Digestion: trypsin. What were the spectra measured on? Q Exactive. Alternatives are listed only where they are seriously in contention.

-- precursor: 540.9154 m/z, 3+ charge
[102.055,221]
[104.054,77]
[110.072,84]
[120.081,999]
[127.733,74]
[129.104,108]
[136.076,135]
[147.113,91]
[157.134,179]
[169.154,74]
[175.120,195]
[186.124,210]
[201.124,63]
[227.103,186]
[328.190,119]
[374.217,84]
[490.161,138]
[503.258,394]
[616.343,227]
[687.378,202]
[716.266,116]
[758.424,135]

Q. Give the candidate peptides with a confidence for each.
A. MDENPEFAAIEQAR
Confidence: near certain, 99%
Next best: none

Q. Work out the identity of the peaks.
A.
  120.081 imm F
  503.258 y4
  616.343 y5
  102.055 imm E
  687.378 y6
  175.120 y1
  227.103 internal-PE
  490.161 b4
  758.424 y7
  716.266 b6
  374.217 y3
  104.054 imm M

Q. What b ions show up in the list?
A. b4 and b6.

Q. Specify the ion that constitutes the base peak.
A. Ion imm F is the peak at m/z 120.081: the immonium ion of phenylalanine.

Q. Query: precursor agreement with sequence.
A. Calc. m/z 540.9156, error -0.4 ppm.

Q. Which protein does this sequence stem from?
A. HTH-type transcriptional repressor GbsR (gbsR, P71015), residues 1 to 14.